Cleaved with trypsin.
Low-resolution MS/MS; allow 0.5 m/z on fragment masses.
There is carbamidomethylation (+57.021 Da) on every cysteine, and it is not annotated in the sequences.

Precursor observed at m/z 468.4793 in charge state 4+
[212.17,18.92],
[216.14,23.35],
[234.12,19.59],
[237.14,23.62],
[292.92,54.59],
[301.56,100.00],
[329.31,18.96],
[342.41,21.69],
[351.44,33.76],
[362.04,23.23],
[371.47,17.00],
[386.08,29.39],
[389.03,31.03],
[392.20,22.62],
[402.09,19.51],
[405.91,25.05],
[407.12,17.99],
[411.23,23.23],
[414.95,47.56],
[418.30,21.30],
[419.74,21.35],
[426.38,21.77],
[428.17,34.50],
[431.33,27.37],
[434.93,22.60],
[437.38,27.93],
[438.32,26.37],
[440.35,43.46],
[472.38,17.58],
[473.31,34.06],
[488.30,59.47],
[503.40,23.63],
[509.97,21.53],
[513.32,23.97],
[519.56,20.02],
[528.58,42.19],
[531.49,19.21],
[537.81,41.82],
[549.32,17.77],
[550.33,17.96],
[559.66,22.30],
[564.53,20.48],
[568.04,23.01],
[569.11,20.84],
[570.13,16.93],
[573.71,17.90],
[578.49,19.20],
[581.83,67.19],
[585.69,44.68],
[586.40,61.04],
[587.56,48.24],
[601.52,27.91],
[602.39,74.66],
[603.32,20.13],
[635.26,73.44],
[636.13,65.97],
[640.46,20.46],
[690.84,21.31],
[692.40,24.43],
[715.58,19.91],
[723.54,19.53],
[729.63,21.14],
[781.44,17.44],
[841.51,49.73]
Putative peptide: DAAETLFNNLFFSPER [tentative]
Measured neutral mass: 1869.888 Da
Assignments:
[212.17,18.92] none,
[216.14,23.35] none,
[234.12,19.59] none,
[237.14,23.62] none,
[292.92,54.59] none,
[301.56,100.00] none,
[329.31,18.96] none,
[342.41,21.69] none,
[351.44,33.76] none,
[362.04,23.23] none,
[371.47,17.00] none,
[386.08,29.39] none,
[389.03,31.03] none,
[392.20,22.62] none,
[402.09,19.51] none,
[405.91,25.05] none,
[407.12,17.99] none,
[411.23,23.23] none,
[414.95,47.56] none,
[418.30,21.30] none,
[419.74,21.35] none,
[426.38,21.77] none,
[428.17,34.50] none,
[431.33,27.37] none,
[434.93,22.60] none,
[437.38,27.93] none,
[438.32,26.37] none,
[440.35,43.46] none,
[472.38,17.58] none,
[473.31,34.06] none,
[488.30,59.47] y4 or b5,
[503.40,23.63] none,
[509.97,21.53] none,
[513.32,23.97] none,
[519.56,20.02] none,
[528.58,42.19] none,
[531.49,19.21] none,
[537.81,41.82] none,
[549.32,17.77] none,
[550.33,17.96] none,
[559.66,22.30] none,
[564.53,20.48] none,
[568.04,23.01] none,
[569.11,20.84] none,
[570.13,16.93] none,
[573.71,17.90] none,
[578.49,19.20] none,
[581.83,67.19] none,
[585.69,44.68] none,
[586.40,61.04] none,
[587.56,48.24] none,
[601.52,27.91] b6,
[602.39,74.66] none,
[603.32,20.13] none,
[635.26,73.44] y5,
[636.13,65.97] none,
[640.46,20.46] none,
[690.84,21.31] none,
[692.40,24.43] y11++ or b12++,
[715.58,19.91] none,
[723.54,19.53] none,
[729.63,21.14] none,
[781.44,17.44] none,
[841.51,49.73] none